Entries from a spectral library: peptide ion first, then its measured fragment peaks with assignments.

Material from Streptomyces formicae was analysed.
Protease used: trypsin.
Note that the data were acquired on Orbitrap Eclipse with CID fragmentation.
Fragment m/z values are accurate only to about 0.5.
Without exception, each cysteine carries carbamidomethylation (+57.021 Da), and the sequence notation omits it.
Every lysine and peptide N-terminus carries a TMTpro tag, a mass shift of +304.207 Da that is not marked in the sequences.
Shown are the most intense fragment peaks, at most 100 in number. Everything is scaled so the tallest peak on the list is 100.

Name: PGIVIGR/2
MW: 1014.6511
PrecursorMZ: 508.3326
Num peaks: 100
158.07 3 y1-NH3
175.05 7 y1
185.11 2
215.08 8 y2-NH3
230.19 7
232.20 8 y2
233.04 1
258.61 2
287.24 2
305.21 7
328.16 8 y3-NH3
336.20 3
345.24 6 y3
375.73 1
379.31 3
380.17 4
383.27 2
427.31 3 y4-NH3
432.76 4
435.80 1
444.18 12 y4
444.64 3
450.22 2
451.58 2
454.37 2
459.17 3 b2
459.51 3
464.82 1
468.14 2
471.79 1
473.30 2
486.26 1
487.34 7
489.21 6
489.60 2
490.48 1
493.49 3
495.86 1
496.37 2
499.36 23 precursor-H2O++
499.74 3
502.03 3
502.48 7
516.35 2
540.23 2
544.31 2 a3
544.71 2
553.80 1
557.33 2
572.40 30 b3
573.25 5 b3 13C
601.73 2
614.47 5 y6
616.85 2
620.38 1
625.61 2
636.47 5
643.43 2
648.36 5
648.84 2
671.43 45 b4
675.38 1
676.97 3
677.36 1
682.86 2
711.54 20
712.23 1
759.38 4
765.53 2
783.52 5
784.03 3
784.47 40 b5
784.92 2
785.44 3
786.53 19
838.62 1
840.46 1
841.59 25 b6
842.48 2 b6 13C
854.55 21
854.99 1
855.58 100
856.53 26
857.52 30
857.92 3
858.52 98
859.50 63
860.11 4
860.57 63
861.59 40
862.57 2
883.56 3
884.43 4
884.80 3
885.56 3
886.48 7
887.58 5
888.35 2
889.56 3
1008.52 2
Posterior probability: 0.99

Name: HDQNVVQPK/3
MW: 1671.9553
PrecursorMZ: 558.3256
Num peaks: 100
228.07 2
274.63 6
329.67 7
330.19 5
338.77 4 y3++
343.16 3
379.26 2
380.15 2
388.35 4 y4++
391.62 1
392.09 1
400.20 22 b4++
400.69 8
410.16 2
427.23 2
427.82 1
435.76 30
436.25 7
440.67 3
441.15 3
442.27 3 b1
444.59 2
444.90 2
449.27 3
449.72 90 b5++
450.26 30
451.24 8
452.32 2
476.24 1
476.74 3
477.37 2
485.28 11
485.85 5
490.17 1
490.72 7
491.30 3
498.66 3
499.25 71 b6++
499.81 18
500.39 2
501.62 2
505.44 7
505.91 4
507.75 10
508.25 4
514.33 1
519.31 1
523.35 57
525.30 1
526.26 3
527.62 3
531.96 10
533.79 2
535.85 1
537.07 3
538.03 2
540.26 11 b2-NH3
540.87 5
541.39 1
542.54 2
543.28 2
543.90 1
546.20 2
546.61 2
547.38 8
548.37 100 y2
549.39 35 y2 13C
552.45 2
567.48 2
576.17 2
576.69 2
658.48 3 y3-H2O
659.36 9 y3-NH3
660.03 1
660.42 2
676.48 24 y3
677.39 4 y3 13C
685.39 3 b3
686.35 1 b3 13C
756.50 1
757.35 2
758.37 1
758.75 1
775.54 12 y4
776.52 5 y4 13C
898.50 7 b5
941.58 3
954.40 1
955.52 7
956.40 2
957.53 2
958.46 7
959.49 6
960.50 3
961.25 2
961.60 2
997.27 2
997.59 9 b6
998.55 3 b6 13C
1125.57 4 b7
Posterior probability: 0.99